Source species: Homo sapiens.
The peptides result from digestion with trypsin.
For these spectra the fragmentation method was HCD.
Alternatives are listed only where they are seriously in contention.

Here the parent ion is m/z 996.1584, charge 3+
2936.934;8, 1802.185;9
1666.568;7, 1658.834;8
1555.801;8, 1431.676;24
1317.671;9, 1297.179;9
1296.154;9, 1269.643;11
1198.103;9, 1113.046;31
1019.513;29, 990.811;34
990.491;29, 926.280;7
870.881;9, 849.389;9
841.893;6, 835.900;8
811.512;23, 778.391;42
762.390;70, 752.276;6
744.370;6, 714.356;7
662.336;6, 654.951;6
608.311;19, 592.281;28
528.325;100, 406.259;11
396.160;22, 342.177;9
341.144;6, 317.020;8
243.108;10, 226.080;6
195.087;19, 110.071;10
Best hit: HGSNPVGLPENLTN[Deamidated]GASAGNGDDGLIPQRK, highly likely, 90%
Formula: C124H200N40O46; Theoretical neutral mass: 2985.4540 Da; Observed mass: 2985.453 Da; Order not shown by the fragments: H1-G2, S3-N4, P5-V6, G7-L8, P9-L12, G15-A16, S17-A18, G19-D23, G24-I26, P27-K30
Ion assignments: y4 = 528.325 | y7 = 811.512 | y7++ = 406.259 | y12 = 1269.643 | y14++ = 714.356 | y16 = 1555.801 | y16++ = 778.391 | y17++ = 835.900 | y22++ = 1113.046 | y24++ = 1198.103 | y26++ = 1296.154 | b2 = 195.087 | b4 = 396.160 | b6 = 592.281 | b8 = 762.390 | b12++ = 608.311 | b14 = 1431.676 | y13-NH3++ = 662.336 | b8-H2O = 744.370 | parent-NH3+++ = 990.491 | internal AGN = 243.108 | internal PEN = 341.144 | immonium H = 110.071